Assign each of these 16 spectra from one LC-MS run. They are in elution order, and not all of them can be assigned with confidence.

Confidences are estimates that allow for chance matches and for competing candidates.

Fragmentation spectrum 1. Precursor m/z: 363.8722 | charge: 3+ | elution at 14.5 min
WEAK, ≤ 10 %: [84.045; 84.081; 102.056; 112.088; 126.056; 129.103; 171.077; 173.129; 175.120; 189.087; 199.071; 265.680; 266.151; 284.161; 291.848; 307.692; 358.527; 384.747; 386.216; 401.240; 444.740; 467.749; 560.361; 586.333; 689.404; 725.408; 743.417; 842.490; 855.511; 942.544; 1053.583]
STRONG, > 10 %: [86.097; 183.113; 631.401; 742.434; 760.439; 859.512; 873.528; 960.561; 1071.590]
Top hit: ESIETKRAR
Probability: 0.95
What each peak is:
- 175.120: y1
- 265.680: y4²⁺
- 631.401: y5
- 760.439: y6
- 873.528: y7
- 291.848: y7³⁺
- 960.561: y8
- 307.692: y5-NH3²⁺
- 742.434: y6-H2O
- 743.417: y6-NH3
- 855.511: y7-H2O
- 942.544: y8-H2O
- 199.071: b2-H2O
- 102.056: a1
- 189.087: a2
- 84.045: immonium E-H2O
- 84.081: immonium K-NH3
- 86.097: immonium L/I
- 112.088: immonium R-NH3

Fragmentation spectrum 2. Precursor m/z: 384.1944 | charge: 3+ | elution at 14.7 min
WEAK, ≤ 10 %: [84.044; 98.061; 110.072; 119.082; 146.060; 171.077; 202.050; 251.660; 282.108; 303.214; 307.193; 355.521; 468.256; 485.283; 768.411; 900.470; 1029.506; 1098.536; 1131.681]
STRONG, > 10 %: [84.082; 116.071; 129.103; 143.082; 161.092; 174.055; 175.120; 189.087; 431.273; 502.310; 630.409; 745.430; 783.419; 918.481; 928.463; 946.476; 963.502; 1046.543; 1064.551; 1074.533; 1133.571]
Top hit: no peptide assigned

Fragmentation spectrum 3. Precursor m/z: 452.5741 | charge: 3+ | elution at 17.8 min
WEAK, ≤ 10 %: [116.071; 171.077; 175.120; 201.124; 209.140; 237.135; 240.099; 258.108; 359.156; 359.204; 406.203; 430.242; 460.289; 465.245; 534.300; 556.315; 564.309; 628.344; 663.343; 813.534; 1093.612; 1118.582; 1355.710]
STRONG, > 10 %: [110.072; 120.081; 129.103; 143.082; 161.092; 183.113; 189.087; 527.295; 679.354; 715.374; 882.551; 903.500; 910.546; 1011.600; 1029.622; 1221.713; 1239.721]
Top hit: not identified
Some peaks fit a peptide that may have been co-isolated: HVVEVQEKSSGR (3+, m/z 452.24): y1 175.120, b2 237.135, y4 406.203, b4 465.245, y5 534.300, y6 663.343, y10 1118.582

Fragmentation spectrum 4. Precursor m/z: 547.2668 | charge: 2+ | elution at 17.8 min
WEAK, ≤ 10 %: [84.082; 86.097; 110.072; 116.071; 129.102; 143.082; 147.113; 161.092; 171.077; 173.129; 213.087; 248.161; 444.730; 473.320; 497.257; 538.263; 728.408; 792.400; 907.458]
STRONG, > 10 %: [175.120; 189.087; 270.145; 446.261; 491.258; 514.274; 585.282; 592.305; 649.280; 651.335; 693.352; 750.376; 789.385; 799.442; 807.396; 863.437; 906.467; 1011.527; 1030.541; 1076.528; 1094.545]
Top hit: not identified

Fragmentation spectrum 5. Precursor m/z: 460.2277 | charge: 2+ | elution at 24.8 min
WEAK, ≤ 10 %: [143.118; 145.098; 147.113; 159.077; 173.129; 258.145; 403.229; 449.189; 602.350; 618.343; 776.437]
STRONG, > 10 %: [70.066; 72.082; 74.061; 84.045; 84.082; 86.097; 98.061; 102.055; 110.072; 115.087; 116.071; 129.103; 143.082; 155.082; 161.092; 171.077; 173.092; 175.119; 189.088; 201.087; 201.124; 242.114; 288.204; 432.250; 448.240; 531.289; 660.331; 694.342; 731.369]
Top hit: STAEGADLR
Probability: 0.95
What each peak is:
- 175.119: y1
- 288.204: y2
- 403.229: y3
- 531.289: y5
- 660.331: y6
- 731.369: y7
- 189.088: b2
- 171.077: b2-H2O
- 242.114: b3-H2O
- 161.092: a2
- 145.098: TA-CO internal
- 155.082: TA-H2O internal
- 173.092: TA internal
- 201.087: AE internal
- 74.061: immonium T
- 84.045: immonium E-H2O
- 86.097: immonium L/I
- 102.055: immonium E

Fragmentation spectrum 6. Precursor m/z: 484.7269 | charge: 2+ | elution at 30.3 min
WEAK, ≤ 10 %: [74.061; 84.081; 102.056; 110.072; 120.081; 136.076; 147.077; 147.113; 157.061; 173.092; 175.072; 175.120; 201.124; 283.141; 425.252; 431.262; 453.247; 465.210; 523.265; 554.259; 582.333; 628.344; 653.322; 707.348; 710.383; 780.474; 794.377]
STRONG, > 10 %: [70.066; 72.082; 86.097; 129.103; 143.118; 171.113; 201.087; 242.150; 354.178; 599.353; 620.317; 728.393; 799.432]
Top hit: SSSSPFSNR
Probability: 0.85
Other possibilities: anything else (prob. 0.15)
What each peak is:
- 175.120: y1
- 523.265: y4
- 620.317: y5
- 707.348: y6
- 354.178: y6²⁺
- 794.377: y7
- 175.072: b2
- 157.061: b2-H2O
- 147.077: a2
- 70.066: immonium P
- 120.081: immonium F
Likely co-fragmented peptide: AVAEPANAVK (2+, m/z 485.27): y1 147.113, b2 171.113, b3 242.150, y4 431.262, y6 599.353, b7 653.322, y7 728.393, y8 799.432

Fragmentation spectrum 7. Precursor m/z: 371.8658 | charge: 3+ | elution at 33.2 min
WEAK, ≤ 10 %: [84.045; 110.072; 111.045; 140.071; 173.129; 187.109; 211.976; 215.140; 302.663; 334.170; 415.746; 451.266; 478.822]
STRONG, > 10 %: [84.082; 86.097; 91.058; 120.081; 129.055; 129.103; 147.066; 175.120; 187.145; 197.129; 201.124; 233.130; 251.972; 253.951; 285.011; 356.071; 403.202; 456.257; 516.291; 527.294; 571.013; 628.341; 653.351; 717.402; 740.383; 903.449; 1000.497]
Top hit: LPYSHINNR
Probability: 0.98
What each peak is:
- 175.120: y1
- 403.202: y3
- 516.291: y4
- 653.351: y5
- 740.383: y6
- 903.449: y7
- 1000.497: y8
- 334.170: y8³⁺
- 86.097: immonium L/I
- 110.072: immonium H

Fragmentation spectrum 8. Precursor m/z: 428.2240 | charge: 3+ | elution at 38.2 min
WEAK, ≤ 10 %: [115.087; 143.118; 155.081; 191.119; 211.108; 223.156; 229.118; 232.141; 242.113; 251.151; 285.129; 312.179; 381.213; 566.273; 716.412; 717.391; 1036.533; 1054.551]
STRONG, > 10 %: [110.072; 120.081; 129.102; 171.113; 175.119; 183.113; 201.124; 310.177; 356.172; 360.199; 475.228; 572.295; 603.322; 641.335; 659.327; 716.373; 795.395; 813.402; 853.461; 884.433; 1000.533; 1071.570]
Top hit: EVVAAPGSPYHR
Probability: 0.95
What each peak is:
- 175.119: y1
- 312.179: y2
- 572.295: y4
- 659.327: y5
- 813.402: y7
- 884.433: y8
- 1054.551: y10
- 229.118: b2
- 795.395: y7-H2O
- 1036.533: y10-H2O
- 211.108: b2-H2O
- 310.177: b3-H2O
- 381.213: b4-H2O
- 201.124: a2
- 242.113: PGS internal
- 110.072: immonium H

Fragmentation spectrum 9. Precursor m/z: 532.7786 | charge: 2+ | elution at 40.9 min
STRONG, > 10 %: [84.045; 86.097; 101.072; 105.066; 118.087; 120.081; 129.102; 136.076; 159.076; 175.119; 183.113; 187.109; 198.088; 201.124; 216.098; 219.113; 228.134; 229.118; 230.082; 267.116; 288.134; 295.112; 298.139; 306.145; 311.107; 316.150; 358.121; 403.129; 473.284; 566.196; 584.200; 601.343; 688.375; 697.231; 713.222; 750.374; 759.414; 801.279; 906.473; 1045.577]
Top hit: ASFASQGGLAR
Probability: 0.98
What each peak is:
- 175.119: y1
- 473.284: y5
- 601.343: y6
- 688.375: y7
- 759.414: y8
- 906.473: y9
- 159.076: b2
- 306.145: b3
- 288.134: b3-H2O
- 228.134: GGL internal
- 84.045: immonium Q-NH3
- 86.097: immonium L/I
- 101.072: immonium Q
- 120.081: immonium F

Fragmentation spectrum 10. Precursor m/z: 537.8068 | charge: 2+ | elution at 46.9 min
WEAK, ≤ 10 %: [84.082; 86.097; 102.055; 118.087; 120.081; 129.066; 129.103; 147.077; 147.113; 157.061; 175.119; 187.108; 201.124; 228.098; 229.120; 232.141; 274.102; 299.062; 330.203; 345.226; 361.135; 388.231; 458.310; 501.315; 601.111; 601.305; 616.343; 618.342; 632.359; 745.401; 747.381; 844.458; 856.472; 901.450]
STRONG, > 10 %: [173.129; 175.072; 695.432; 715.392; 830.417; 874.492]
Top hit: SIEIKDELK
Probability: 0.40
Other possibilities: anything else (prob. 0.60)
What each peak is:
- 147.113: y1
- 632.359: y5
- 874.492: y7
- 201.124: b2
- 129.103: y1-H2O
- 856.472: y7-H2O
- 173.129: a2
- 84.082: immonium K-NH3
- 86.097: immonium L/I
- 102.055: immonium E

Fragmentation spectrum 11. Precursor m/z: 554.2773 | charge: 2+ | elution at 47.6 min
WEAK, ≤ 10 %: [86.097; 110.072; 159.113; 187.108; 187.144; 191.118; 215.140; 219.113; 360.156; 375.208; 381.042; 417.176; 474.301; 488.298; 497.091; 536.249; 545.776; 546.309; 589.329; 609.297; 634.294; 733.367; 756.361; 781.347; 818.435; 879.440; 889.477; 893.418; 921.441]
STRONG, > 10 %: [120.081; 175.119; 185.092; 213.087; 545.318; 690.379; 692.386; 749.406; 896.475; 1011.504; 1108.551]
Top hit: SVTSVGWSER
Probability: 0.45
Other possibilities: anything else (prob. 0.55)
What each peak is:
- 175.119: y1
- 634.294: y5
- 733.367: y6
- 921.441: y8
- 187.108: b2
- 159.113: a2
Likely co-fragmented peptide: PDFGFGGQKR (2+, m/z 554.78): b2 213.087, b3 360.156, b4 417.176, y4 488.298, y5 545.318, y6 692.386, y7 749.406, y8 896.475, y9 1011.504

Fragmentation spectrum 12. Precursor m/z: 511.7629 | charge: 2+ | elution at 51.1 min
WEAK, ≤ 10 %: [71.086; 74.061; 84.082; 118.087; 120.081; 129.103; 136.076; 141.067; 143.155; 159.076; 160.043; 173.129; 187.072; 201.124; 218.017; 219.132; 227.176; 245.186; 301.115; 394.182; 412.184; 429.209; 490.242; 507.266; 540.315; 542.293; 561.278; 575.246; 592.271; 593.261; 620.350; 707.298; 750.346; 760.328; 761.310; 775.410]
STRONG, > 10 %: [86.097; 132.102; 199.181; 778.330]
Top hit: GEYKDNALL
Probability: 0.85
Other possibilities: anything else (prob. 0.15)
What each peak is:
- 132.102: y1
- 245.186: y2
- 187.072: b2
- 593.261: b5
- 707.298: b6
- 778.330: b7
- 227.176: y2-H2O
- 575.246: b5-H2O
- 760.328: b7-H2O
- 761.310: b7-NH3
- 159.076: a2
- 750.346: a7
- 301.115: DNA internal
- 429.209: KDNA internal
- 84.082: immonium K-NH3
- 86.097: immonium L/I
- 136.076: immonium Y

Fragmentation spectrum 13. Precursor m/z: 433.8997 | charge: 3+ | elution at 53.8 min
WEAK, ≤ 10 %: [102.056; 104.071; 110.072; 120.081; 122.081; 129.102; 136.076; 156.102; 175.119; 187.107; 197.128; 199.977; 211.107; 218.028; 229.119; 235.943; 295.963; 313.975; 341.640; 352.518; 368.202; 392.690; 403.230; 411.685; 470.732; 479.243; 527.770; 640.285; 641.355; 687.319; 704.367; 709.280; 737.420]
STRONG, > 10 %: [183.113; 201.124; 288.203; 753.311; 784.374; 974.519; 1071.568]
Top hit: EVPNRGPFDLR
Probability: 0.80
Other possibilities: anything else (prob. 0.20)
What each peak is:
- 175.119: y1
- 288.203: y2
- 403.230: y3
- 704.367: y6
- 974.519: y8
- 1071.568: y9
- 229.119: b2
- 479.243: y8-NH3²⁺
- 527.770: y9-NH3²⁺
- 211.107: b2-H2O
- 102.056: a1
- 201.124: a2
- 197.128: VP internal
- 368.202: PNR internal
- 120.081: immonium F

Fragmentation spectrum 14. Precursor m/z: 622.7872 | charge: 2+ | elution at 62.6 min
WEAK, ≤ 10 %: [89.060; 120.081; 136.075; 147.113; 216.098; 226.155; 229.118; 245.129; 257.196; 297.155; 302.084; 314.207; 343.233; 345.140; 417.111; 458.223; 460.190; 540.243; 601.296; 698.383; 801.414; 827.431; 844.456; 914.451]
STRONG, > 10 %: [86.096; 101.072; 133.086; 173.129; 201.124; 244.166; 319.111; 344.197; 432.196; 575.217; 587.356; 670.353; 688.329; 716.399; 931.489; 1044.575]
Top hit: no reliable match
Some peaks fit a peptide that may have been co-isolated: TVISQEPFVPK (2+, m/z 622.85): y1 147.113, b2 201.124, y2 244.166, b3 314.207, y3 343.233, y5 587.356, y6 716.399, y7 844.456, y8 931.489, y9 1044.575

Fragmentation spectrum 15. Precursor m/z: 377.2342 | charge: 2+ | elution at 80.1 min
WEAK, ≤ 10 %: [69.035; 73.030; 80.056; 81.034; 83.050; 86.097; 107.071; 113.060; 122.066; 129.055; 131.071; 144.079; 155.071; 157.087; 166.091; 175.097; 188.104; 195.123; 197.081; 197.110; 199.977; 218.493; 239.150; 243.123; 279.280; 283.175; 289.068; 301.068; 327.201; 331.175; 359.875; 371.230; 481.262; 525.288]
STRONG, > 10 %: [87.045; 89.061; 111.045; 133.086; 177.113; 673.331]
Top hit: none found

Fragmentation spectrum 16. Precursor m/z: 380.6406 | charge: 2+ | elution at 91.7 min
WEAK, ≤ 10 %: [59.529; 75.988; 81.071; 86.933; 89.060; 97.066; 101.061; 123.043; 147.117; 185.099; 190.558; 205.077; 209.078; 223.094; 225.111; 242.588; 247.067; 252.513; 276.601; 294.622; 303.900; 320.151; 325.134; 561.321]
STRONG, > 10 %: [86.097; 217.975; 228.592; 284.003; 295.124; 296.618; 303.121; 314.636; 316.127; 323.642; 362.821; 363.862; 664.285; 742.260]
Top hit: unassigned

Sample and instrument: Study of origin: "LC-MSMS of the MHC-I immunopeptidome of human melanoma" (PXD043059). The sample under study is from Homo sapiens. Sample conditions: extract: MHC class I immunoprecipitated peptides. Proteolytic digestion was not part of the sample preparation. Mass spectrometer: orbitrap.